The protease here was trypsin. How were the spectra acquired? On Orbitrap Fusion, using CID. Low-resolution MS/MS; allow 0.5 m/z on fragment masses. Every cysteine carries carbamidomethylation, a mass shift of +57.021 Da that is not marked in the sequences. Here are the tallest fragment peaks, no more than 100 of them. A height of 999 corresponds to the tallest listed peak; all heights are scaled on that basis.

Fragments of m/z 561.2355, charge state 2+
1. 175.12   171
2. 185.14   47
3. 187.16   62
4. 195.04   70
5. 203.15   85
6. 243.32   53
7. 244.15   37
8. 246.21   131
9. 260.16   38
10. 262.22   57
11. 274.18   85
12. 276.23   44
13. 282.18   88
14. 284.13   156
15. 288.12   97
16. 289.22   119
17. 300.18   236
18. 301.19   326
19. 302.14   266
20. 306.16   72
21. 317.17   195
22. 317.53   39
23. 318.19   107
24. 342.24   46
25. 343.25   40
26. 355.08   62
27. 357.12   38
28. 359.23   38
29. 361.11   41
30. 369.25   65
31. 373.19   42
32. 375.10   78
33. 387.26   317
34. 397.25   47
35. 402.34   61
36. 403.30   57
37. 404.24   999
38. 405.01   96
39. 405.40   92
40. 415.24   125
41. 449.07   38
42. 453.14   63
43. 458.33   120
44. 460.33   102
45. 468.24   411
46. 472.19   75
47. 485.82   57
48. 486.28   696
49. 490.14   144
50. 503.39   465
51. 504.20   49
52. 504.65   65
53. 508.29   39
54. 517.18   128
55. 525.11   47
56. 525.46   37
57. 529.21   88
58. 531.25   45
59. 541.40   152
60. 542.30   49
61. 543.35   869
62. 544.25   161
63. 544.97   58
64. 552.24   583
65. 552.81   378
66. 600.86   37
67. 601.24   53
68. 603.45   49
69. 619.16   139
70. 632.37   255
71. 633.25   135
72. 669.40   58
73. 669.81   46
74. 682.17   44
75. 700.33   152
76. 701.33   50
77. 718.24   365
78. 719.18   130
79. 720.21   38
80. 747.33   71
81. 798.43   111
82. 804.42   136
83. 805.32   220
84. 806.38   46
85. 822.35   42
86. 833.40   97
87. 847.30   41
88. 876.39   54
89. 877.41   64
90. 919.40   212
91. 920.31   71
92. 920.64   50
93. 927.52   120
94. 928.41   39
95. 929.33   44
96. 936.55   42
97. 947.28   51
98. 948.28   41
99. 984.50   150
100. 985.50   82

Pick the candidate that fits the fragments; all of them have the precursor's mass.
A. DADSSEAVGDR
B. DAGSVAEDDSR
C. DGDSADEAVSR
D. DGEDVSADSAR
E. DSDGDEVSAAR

Option E, DSDGDEVSAAR. Matched b and y ions: 7 for A, 7 for B, 8 for C, 8 for D and 20 for E.

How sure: firm
Marked peaks: 404.24 = y4+; 486.28 = y5-NH3+; 552.24 = precursor-H2O++; 503.39 = y5+; 718.24 = b7+; 632.37 = y6+; 300.18 = y3-NH3+ or b3-H2O+; 805.32 = b8+; 919.40 = y9+; 317.17 = y3+; 175.12 = y1+ or a2+; 700.33 = b7-H2O+; 490.14 = b5+; 619.16 = b6+; 804.42 = y8+; 633.25 = y6+ isotope; 246.21 = y2+; 719.18 = b7+ isotope; 460.33 = y9++; 203.15 = b2+; 375.10 = b4+; 472.19 = b5-H2O+; 920.31 = y9+ isotope; 747.33 = y7+; 876.39 = b9+; 601.24 = b6-H2O+; 947.28 = b10+; 701.33 = b7-H2O+ isotope; 504.20 = y5+ isotope; 185.14 = b2-H2O+; 806.38 = b8+ isotope; 929.33 = b10-H2O+; 357.12 = b4-H2O+